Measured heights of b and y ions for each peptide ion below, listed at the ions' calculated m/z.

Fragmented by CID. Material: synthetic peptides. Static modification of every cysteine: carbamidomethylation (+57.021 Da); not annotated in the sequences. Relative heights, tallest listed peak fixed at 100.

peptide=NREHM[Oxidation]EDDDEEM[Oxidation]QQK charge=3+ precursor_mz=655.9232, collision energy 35
269.1300	10	b4++
271.1513	5	b2
275.1714	2	y2
342.6477	25	b5++
400.1939	9	b3
403.2299	8	y3
407.1690	23	b6++
462.1924	17	y7++
464.6825	36	b7++
522.1960	43	b8++
537.2528	61	b4
550.2654	36	y4
577.2193	6	y9++
579.7095	72	b9++
641.7406	19	y10++
644.2308	100	b10++
679.3079	45	y5
684.2882	1	b5
708.7521	47	b11++
715.2583	37	y11++
782.2698	14	b12++
808.3505	39	y6
813.3308	12	b6
846.2990	34	b13++
923.3775	31	y7
926.3596	2	y14++
928.3577	6	b7
1038.4044	34	y8
1043.3846	6	b8
1153.4314	18	y9
1158.4116	3	b9
1282.4740	7	y10
1287.4542	5	b10

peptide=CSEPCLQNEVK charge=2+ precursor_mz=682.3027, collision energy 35
246.1812	2	y2
248.0699	7	b2
309.1663	1	y5++
375.2238	2	y3
377.1125	28	b3
445.7237	1	y7++
474.1653	1	b4
489.2667	11	y4
494.2500	15	y8++
558.7713	2	y9++
602.2874	1	y10++
617.3253	10	y5
634.1960	4	b5
730.4094	5	y6
747.2800	4	b6
875.3386	5	b7
890.4400	3	y7
987.4928	100	y8
989.3815	3	b8
1116.5354	9	y9
1118.4241	3	b9
1203.5674	1	y10
1217.4926	5	b10

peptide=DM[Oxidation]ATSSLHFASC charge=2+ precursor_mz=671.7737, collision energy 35
263.0696	18	b2
266.0805	45	y2
334.1067	13	b3
337.1176	3	y3
367.6682	1	y6++
411.1842	1	y7++
430.1844	1	b8++
435.1544	16	b4
454.7002	1	y8++
484.1860	10	y4
503.7186	1	b9++
505.2240	2	y9++
522.1865	3	b5
539.2371	4	b10++
540.7426	2	y10++
582.7531	10	b11++
609.2184	4	b6
614.2603	6	y11++
621.2449	25	y5
722.3026	5	b7
734.3290	15	y6
821.3610	23	y7
859.3615	18	b8
908.3931	49	y8
1006.4299	9	b9
1009.4407	32	y9
1077.4669	100	b10
1080.4779	43	y10
1164.4990	44	b11

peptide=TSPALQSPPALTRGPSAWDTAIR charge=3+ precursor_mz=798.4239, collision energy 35
288.1610	1	y5++
288.2030	1	y2
357.1768	4	b4
359.2401	1	y3
381.2007	1	y6++
460.2352	4	y8++
460.2878	4	y4
470.2609	10	b5
508.7616	1	y9++
537.2723	1	y10++
575.3148	1	y5
598.3195	13	b6
615.3229	2	y11++
660.8671	2	b13++
665.8467	3	y12++
685.3515	14	b7
689.3779	1	b14++
722.3888	3	y13++
737.9042	11	b15++
757.9073	2	y14++
761.3940	3	y6
781.4203	12	b16++
782.4043	2	b8
806.4337	2	y15++
816.9388	1	b17++
832.4312	1	y7
854.9601	90	y16++
879.4570	1	b9
898.4761	100	y17++
919.4632	1	y8
950.4942	2	b10
962.5054	71	y18++
967.4919	2	b19++
1016.5160	1	y9
1019.0474	24	y19++
1054.5660	8	y20++
1063.5782	2	b11
1073.5375	3	y10
1103.0924	19	y21++
1110.0764	1	b22++
1146.6084	1	y22++
1164.6259	1	b12
1229.6385	1	y11
1320.7271	1	b13
1330.6863	1	y12
1377.7485	1	b14
1443.7703	1	y13